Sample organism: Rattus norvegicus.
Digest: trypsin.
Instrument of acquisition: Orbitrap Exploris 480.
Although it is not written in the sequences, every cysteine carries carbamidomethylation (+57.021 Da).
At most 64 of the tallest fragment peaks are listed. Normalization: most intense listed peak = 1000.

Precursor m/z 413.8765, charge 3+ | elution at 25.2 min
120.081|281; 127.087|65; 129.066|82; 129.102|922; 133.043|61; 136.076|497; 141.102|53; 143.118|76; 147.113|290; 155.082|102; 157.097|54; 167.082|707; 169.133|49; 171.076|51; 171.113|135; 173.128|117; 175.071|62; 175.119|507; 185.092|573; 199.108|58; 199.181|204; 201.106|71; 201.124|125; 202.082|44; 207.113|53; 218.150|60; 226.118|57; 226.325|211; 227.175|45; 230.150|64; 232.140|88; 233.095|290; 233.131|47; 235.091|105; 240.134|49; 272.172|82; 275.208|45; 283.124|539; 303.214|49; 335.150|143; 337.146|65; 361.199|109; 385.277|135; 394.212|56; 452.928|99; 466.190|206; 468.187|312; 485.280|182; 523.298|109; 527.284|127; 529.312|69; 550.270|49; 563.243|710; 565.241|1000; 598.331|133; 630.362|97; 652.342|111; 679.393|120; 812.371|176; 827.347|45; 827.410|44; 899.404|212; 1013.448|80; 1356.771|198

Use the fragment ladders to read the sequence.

The 3+ precursor ion, m/z 413.8765, has neutral mass 1238.608 Da.

We read the y series from the C-terminus, starting from water plus a proton (19.018):
y1 175.119: +156.101 = R
y2 232.140: +57.021 = G
y4 523.298: +291.158 = a gap, perhaps K + Y
y5 652.342: +129.044 = E
y6 812.371: +160.029 = C(+57.02)
y7 899.404: +87.033 = S
y8 1013.448: +114.044 = N
What remains between the final y ion and the whole peptide (MH+)? 226.17 = tentatively L/I + L/I

Partial sequence: [gap 226.17]NSCE[gap 291.158]GR.

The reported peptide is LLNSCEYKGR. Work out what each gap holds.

LL accounts for the 226.17 gap (calc. 226.168).
YK accounts for the 291.158 gap (calc. 291.158).
Peptide mass: 1238.608 Da (calculated).

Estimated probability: 0.99
Fragment ions:
- y1, 175.12
- imm(Y), 136.08
- y7, 899.40
- a2, 199.18
- y6, 812.37
- y5, 652.34
- y4, 523.30
- y2, 232.14
- y8, 1013.45
- imm(C(cam)), 133.04
- b2, 227.18